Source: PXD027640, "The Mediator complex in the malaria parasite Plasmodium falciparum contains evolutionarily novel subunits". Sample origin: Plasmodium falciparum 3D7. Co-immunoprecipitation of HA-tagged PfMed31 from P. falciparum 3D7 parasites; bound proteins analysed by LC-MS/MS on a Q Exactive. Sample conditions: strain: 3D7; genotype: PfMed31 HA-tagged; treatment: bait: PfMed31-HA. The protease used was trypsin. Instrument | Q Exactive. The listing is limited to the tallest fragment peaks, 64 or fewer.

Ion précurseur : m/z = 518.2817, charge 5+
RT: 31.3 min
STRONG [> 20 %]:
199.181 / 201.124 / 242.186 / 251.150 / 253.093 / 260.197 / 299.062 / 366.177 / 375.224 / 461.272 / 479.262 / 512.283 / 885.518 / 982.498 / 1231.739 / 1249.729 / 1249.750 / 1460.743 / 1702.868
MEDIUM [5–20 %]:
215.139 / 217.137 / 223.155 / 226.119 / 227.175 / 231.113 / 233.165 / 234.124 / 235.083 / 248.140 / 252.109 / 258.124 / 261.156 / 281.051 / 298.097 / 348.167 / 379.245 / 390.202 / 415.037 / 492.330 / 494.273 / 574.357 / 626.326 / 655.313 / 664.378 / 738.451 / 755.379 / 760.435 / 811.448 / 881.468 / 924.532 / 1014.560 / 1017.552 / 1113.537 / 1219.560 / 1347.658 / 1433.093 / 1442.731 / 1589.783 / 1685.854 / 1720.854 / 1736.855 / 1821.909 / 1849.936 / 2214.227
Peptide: IKIHC(cam)TQINHQSIEFLIHDIK
Estimated confidence: 99%
Could also be: none in contention
Bonds covered: 10 of 20
Source protein: Mediator of RNA polymerase II transcription subunit 17, putative (PF3D7_0520200, Q8I3Q8)
Protein positions: 493-513
Organism: Plasmodium falciparum
What each peak is: 260.197 y2 | 375.224 y3 | 512.283 y4 | 738.451 y6 | 885.518 y7 | 1014.560 y8 | 242.186 b2 | 492.330 b4 | 881.468 b7 | 1460.743 b12 | 1702.868 b14 | 1849.936 b15 | 494.273 y4-H2O | 1442.731 b12-H2O | 1685.854 b14-NH3 | 366.177 int IHD | 379.245 int KIH | 390.202 int IEF | 479.262 int LIHD